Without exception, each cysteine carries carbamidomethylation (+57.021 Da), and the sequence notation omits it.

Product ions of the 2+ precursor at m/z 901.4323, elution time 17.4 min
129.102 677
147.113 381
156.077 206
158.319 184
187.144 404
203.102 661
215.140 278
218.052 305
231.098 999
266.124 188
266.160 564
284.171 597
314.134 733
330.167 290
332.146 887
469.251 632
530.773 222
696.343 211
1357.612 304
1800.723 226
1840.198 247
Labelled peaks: 147.113 (y1 +K) | 284.171 (y2 +H) | 469.251 (y4 +GQ) | 231.098 (b2 +TE) | 332.146 (b3 +T) | 129.102 (y1-H2O) | 266.160 (y2-H2O) | 314.134 (b3-H2O) | 203.102 (a2) | 187.144 (internal-TI-CO) | 215.140 (internal-TI) | 266.124 (internal-QH) | 330.167 (internal-TID)
Proposed sequence: TETIDKDNSETVGQHK
Match confidence: 90%
Also possible: none in contention
Elemental formula: C73H120N22O31
Calculated mass: 1800.8490 Da
Precursor error: +0.6 ppm
Matched intensity: 79%
Bond coverage: 5 of 15
Protein: Rhs-family protein (PMI1118, B4ETQ0)
Protein positions: 627-642
Stretches of unproven order: T1-E2, I4-V12, G13-Q14

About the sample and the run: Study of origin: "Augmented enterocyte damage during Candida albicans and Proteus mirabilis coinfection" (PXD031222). Species in the dataset: Candida albicans and Proteus mirabilis HI4320. Conditions of this sample: strain: HI4320; medium: KBM cell culture medium; treatment: none (unconditioned medium); time: 5 h. Digestion of the proteins employed trypsin. For these measurements the instrument was Q Exactive HF.